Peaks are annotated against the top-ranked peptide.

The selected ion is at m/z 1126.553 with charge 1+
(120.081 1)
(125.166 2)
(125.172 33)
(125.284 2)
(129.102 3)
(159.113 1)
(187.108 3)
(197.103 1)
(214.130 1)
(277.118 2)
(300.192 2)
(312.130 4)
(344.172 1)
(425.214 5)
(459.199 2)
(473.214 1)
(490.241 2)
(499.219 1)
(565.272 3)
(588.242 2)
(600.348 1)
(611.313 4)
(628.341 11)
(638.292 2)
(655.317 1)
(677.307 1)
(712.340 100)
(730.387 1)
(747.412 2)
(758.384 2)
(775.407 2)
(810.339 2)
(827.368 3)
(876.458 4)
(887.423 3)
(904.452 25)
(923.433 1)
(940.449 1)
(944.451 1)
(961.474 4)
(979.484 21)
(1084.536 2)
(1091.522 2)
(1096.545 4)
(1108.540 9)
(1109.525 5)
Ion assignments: {"y4": 499.219, "y5": 655.317, "y6": 712.340, "y7": 827.368, "y8": 940.449, "b2": 187.108, "b3": 300.192, "b6": 628.341, "b7": 775.407, "b8": 904.452, "b9": 961.474, "y5-NH3": 638.292, "y7-NH3": 810.339, "y8-NH3": 923.433, "b6-NH3": 611.313, "b7-NH3": 758.384, "b8-NH3": 887.423, "b9-NH3": 944.451, "a2": 159.113, "a6": 600.348, "a7": 747.412, "a8": 876.458, "p-H2O": 1108.540, "p-NH3": 1109.525, "int GR": 214.130, "int FE": 277.118, "int GRFE": 490.241, "imm F": 120.081}
Call: SVIDGRFEGF, 99%
Modifications: none
Bonds covered: 8 of 9
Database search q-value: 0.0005
Protein: Disintegrin and metalloproteinase domain-containing protein 10 (ADAM10, O14672)
Protein positions: 118-127
Species: Homo sapiens
Observed mass: 1125.546 Da
Order taken from the database: S1-V2

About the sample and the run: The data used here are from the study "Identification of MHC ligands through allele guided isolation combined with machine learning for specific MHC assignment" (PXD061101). Taxonomy: Homo sapiens. Sample details: strain: LP-1; material: cell line MHC class I immunopeptides; extract: 35% acetonitrile C18 elution. The peptides were measured without protease digestion. Acquisition: HCD on Q Exactive.